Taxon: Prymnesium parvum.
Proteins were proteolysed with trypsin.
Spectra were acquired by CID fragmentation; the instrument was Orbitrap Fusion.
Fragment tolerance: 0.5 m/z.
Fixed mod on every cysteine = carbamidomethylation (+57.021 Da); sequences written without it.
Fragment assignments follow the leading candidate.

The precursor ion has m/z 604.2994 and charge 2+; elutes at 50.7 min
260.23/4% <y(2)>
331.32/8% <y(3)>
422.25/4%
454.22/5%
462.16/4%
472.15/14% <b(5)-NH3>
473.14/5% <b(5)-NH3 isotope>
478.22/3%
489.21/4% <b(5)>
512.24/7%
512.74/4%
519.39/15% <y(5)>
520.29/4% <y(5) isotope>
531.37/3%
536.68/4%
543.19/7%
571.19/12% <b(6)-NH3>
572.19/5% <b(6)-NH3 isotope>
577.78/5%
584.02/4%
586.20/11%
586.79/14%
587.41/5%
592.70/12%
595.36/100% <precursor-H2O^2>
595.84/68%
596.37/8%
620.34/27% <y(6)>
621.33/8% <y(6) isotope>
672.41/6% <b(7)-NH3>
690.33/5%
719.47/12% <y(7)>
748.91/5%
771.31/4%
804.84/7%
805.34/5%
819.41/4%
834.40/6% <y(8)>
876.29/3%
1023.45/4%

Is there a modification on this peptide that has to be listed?
No, nothing to report.

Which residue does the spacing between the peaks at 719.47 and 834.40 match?
The gap equals 114.93 and corresponds to aspartate (D), which has a residue mass of 115.03.

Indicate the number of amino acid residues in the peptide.
It contains 12 residues.

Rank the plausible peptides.
QGSTDVTGMALK (very strong)

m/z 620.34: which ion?
Ion y(6) is the peak at m/z 620.34: the last 6 residues (TGMALK), charge 1+.